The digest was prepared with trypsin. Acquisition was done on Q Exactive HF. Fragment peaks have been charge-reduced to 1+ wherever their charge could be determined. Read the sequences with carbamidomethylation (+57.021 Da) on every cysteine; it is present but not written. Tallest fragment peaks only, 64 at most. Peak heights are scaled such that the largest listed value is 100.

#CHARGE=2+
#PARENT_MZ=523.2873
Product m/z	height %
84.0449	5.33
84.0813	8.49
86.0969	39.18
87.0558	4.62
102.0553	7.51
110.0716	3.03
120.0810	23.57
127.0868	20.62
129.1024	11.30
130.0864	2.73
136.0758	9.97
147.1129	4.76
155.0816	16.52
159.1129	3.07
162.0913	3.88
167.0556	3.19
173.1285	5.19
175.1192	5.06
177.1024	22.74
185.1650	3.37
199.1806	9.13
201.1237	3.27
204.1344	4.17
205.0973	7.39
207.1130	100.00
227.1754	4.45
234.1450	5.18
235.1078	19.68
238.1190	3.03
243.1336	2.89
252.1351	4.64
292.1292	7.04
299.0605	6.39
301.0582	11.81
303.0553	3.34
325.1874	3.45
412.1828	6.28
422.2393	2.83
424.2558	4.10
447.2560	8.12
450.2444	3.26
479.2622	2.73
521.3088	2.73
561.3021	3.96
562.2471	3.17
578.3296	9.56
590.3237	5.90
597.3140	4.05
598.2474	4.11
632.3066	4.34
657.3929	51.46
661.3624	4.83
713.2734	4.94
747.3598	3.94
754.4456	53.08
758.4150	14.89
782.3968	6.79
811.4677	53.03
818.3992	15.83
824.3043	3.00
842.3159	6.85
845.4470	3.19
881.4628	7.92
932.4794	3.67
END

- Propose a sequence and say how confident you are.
  SFGPPINVSK
Confidence in the match: confident, 99%
Lower-ranked matches: none in contention

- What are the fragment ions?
  147.1129: y1
234.1450: y2
447.2560: y4
657.3929: y6
754.4456: y7
811.4677: y8
235.1078: b2
292.1292: b3
129.1024: y1-H2O
130.0864: y1-NH3
207.1130: a2
127.0868: GP-CO internal
155.0816: GP internal
177.1024: FG-CO internal
205.0973: FG internal
252.1351: GPP internal
325.1874: PIN internal
422.2393: PPIN internal
424.2558: PINV internal
521.3088: PPINV internal
84.0813: imm K-NH3
86.0969: imm L/I
87.0558: imm N
120.0810: imm F